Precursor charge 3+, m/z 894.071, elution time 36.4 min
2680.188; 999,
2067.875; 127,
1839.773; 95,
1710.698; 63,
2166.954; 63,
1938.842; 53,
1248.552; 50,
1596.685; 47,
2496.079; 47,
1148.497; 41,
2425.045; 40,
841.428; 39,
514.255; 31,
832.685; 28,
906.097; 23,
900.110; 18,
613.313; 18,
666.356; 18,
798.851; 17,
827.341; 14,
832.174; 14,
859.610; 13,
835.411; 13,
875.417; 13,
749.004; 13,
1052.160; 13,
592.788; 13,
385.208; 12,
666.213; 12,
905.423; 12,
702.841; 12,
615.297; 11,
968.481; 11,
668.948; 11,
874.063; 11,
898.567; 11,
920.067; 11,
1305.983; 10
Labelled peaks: y14++ (798.851), y16 (1839.773), y17 (1938.842), y18 (2067.875), y19 (2166.954), y20++ (1148.497), y21 (2425.045), y22 (2496.079), y22++ (1248.552), b4 (385.208), b5 (514.255), b6 (613.313), b8 (841.428), b15 (1596.685), p (2680.188)
Putative peptide: ALAEEVEVQDGPNEDGEM(ox)FM(ox)RPGK - 85%
Theoretical neutral mass: 2679.1792 Da
Bond coverage: 9 of 23
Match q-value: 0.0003
Protein's organism: Bos taurus
Precursor neutral mass: 2679.191 Da

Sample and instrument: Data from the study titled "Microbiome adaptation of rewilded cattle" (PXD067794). The sample analysed here came from Bos taurus. Conditions of this sample: material: feces; setting: rewilded free-ranging herd, forest and coastal foraging; extract: microbial cell protein, in-gel tryptic digest. Enzyme used for proteolysis: trypsin. MS used: timsTOF Pro.